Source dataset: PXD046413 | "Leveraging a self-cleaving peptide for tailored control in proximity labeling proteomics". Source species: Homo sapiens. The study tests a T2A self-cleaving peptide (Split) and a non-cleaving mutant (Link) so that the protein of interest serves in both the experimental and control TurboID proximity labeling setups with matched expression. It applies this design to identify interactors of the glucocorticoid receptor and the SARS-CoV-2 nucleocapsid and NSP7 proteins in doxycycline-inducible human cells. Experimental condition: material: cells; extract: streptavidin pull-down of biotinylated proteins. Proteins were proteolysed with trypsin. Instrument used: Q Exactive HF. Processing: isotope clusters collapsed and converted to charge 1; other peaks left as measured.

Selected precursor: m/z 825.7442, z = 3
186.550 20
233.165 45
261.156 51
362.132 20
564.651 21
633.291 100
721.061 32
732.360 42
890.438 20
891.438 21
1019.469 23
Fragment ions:
- 261.156: y2
Match: ATTEEEFSQELFSLHVKHTNK
Estimated confidence: about even, 60%
Neutral mass: 2474.211 Da